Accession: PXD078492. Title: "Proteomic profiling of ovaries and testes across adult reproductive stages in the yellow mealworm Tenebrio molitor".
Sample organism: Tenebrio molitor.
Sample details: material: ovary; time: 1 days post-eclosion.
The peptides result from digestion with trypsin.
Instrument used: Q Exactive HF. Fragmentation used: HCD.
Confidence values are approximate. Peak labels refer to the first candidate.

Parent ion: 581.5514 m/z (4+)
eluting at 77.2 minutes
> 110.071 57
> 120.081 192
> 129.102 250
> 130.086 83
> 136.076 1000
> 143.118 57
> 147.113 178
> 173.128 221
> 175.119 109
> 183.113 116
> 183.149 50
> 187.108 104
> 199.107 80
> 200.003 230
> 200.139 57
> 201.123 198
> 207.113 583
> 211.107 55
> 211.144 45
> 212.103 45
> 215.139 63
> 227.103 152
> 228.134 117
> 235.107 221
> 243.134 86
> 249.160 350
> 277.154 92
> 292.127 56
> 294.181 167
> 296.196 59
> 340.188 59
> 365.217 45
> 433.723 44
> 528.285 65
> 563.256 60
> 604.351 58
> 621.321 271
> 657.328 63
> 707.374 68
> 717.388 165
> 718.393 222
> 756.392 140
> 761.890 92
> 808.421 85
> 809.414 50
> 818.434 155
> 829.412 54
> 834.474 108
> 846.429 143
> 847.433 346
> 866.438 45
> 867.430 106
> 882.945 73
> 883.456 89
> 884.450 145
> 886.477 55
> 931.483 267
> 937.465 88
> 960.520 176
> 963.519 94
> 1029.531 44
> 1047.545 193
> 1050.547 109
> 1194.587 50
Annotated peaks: 147.113 -> y1, 294.181 -> y2, 707.374 -> y6, 808.421 -> y7, 937.465 -> y8, 1194.587 -> y10, 761.890 -> y13++, 818.434 -> y14++, 882.945 -> y15++, 931.483 -> y16++, 621.321 -> y16+++, 235.107 -> b2, 129.102 -> y1-H2O, 130.086 -> y1-NH3, 277.154 -> y2-NH3, 1047.545 -> y9-H2O, 809.414 -> y14-H2O++, 207.113 -> a2, 199.107 -> internal-PE-CO, 200.139 -> internal-IN-CO, 212.103 -> internal-NP, 215.139 -> internal-EL-CO, 227.103 -> internal-PE, 228.134 -> internal-IN, 243.134 -> internal-EL, 340.188 -> internal-PEL, 120.081 -> Imm-F, 136.076 -> Imm-Y
Candidate sequences: {"AYINPELAEKEKETGNELFK": "high"}
Modified residues: none | Chemical formula: C104H163N25O35 | Explained intensity: 54% | Bond coverage: 11 of 19 | Protein: Mothers against decapentaplegic homolog (GEV33_003281, A0A8J6HRH8) | Position in protein: 355-374